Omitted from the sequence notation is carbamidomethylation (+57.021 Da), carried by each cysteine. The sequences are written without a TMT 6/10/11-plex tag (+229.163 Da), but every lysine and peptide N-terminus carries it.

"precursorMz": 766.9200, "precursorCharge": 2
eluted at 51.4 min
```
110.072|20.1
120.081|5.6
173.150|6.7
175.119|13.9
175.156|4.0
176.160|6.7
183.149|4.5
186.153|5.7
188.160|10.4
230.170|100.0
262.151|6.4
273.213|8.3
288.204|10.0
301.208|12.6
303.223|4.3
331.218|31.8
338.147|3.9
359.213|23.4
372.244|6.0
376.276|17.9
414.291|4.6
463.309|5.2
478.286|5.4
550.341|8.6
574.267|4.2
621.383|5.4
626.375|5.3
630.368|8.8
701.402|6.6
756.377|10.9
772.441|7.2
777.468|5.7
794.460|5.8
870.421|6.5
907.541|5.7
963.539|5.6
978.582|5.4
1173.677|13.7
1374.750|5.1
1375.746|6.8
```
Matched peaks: {"376.276": "y1 +K", "463.309": "y2 +S", "550.341": "y3 +S", "777.468": "y5 +NL", "331.218": "b1 +T", "478.286": "b2 +F", "756.377": "b4 +YD", "870.421": "b5 +N", "303.223": "a1", "120.081": "Imm-F", "230.170": "intact tag"}
Peptide call: TFYDNLSSK, very likely
Monoisotopic mass: 1531.8288 Da
Precursor error: -2.2 ppm
Explained intensity: 46%
Backbone bonds with an ion: 7 of 8
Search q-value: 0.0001
Protein: Cytosolic 5'-nucleotidase 1A (Nt5c1a, A3KFX0)
Position in protein: 29-37
Order taken from the database: Y3-D4

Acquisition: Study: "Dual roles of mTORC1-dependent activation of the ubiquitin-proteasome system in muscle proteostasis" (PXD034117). The sample under study is from Mus musculus. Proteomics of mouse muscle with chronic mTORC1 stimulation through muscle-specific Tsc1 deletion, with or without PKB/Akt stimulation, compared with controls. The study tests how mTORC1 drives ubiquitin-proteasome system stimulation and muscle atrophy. The protease here was trypsin. Instrument of acquisition: Q Exactive HF.